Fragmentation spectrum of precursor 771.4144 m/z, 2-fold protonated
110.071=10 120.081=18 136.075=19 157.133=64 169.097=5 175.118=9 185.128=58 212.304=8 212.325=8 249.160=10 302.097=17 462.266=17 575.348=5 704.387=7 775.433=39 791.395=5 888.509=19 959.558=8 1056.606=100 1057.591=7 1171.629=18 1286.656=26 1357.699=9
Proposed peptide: ALADDPAIAELLSSR
Chance of being right: 99%
Mods: none
Molecular formula: C66H112N18O24
Calculated monoisotopic mass: 1540.8097 Da
Error: +3.0 ppm
Measured neutral mass: 1540.814 Da
Order not fixed by the main ion series: A1-L2, L12-S14
Explained peaks: 157.133: a2 | 169.097: int. PA | 175.118: y1 | 185.128: b2 | 302.097: int. ADD | 462.266: y4 | 575.348: y5 | 704.387: y6 | 775.433: y7 | 888.509: y8 | 959.558: y9 | 1056.606: y10 | 1171.629: y11 | 1286.656: y12 | 1357.699: y13

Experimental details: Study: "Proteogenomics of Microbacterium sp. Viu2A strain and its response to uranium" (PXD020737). Species of origin: Microbacterium sp. Peptides were generated by digestion with trypsin. The peptides were measured on Q Exactive HF.